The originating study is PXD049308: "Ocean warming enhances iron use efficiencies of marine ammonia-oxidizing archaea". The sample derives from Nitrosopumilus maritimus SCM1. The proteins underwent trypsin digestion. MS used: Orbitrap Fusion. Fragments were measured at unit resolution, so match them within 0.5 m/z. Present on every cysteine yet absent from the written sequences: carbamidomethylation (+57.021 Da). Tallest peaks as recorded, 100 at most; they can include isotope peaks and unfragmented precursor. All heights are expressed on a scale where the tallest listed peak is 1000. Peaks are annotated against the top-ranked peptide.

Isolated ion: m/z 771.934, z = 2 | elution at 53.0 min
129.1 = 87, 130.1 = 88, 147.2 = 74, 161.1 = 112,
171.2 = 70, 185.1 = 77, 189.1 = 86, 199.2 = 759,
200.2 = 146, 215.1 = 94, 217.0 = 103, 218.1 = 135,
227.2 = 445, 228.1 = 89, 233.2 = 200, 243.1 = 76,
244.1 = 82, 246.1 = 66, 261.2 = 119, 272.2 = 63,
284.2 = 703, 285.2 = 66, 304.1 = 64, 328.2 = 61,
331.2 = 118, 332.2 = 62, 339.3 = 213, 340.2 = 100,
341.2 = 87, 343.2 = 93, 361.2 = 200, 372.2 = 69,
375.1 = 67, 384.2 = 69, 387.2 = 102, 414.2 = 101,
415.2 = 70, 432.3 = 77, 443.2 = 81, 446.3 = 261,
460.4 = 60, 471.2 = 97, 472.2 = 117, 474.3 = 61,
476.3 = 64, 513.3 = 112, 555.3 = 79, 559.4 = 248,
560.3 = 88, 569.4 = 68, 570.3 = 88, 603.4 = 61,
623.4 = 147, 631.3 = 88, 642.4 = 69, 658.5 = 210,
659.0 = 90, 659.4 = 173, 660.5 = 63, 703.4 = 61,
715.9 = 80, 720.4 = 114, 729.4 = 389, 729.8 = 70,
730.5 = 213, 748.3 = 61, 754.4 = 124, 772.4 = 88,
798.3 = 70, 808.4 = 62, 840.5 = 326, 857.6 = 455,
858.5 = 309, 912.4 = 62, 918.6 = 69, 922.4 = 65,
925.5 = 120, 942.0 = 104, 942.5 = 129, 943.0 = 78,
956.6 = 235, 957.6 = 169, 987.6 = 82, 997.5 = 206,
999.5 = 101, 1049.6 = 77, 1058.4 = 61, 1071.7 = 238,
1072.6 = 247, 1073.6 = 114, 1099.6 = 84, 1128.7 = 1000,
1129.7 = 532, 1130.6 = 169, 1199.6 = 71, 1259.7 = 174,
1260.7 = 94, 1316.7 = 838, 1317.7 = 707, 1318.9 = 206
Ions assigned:
mz,ion
1128.7,y11
1316.7,y13
199.2,a2
1317.7,y13 M+1
284.2,b3
1129.7,y11 M+1
857.6,y8
227.2,b2
729.4,y7
840.5,y8-NH3
858.5,y8 M+1
446.3,y4
559.4,y5
1071.7,y10
956.6,y9
658.5,y6
1259.7,y12
957.6,y9 M+1
218.1,y2
331.2,y3
472.2,b5
387.2,a4
1260.7,y12 M+1
659.0,y13++
130.1,y1-NH3
560.3,y5 M+1
129.1,y1-H2O
147.2,y1
415.2,b4
569.4,b6-H2O
Rank 1: LLGMGDVQAVLDLAK, probability 99%
Calculated monoisotopic mass: 1541.8487 Da
Intensity explained: 57%
Protein's organism: Nitrosopumilus maritimus